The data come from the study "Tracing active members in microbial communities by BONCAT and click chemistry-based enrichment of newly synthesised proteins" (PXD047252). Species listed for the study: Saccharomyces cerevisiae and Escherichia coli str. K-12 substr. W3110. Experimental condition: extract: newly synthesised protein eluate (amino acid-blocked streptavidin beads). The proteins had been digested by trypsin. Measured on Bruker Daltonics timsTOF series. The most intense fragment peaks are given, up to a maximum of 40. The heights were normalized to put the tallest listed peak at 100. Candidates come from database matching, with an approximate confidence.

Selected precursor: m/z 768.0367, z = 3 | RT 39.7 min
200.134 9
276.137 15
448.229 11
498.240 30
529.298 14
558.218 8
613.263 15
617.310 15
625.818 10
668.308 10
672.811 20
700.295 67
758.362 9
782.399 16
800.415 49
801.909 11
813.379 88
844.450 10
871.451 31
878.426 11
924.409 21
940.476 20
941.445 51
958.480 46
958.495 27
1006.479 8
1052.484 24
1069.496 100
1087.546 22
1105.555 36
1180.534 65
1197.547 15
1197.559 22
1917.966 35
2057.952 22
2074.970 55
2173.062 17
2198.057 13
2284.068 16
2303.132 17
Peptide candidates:
* NLDDKTIASFQQQLSDMGYK | secure, 99%
Modifications: none
Chemical formula: C99H156N26O35S
Precursor error: -2.8 ppm
Share of listed intensity explained: 75%
Bond coverage: 11 of 19
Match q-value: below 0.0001
Order not fixed by the main ion series: N1-L2, D3-I7, M17-K20
Peak labels:
276.14	internal FQ
498.24	y4+
613.26	y5+
617.31	b11++
672.81	y11++
700.30	y6+
782.40	b7-H2O+
800.42	b7+
801.91	b14++
813.38	y7+
871.45	b8+
924.41	y8-NH3+
940.48	b9-H2O+
941.45	y8+
958.48	b9+
1069.50	y9+
1087.55	b10-H2O+
1105.56	b10+
1180.53	y10-NH3+
1197.56	y10+
2057.95	y18-NH3+
2074.97	y18+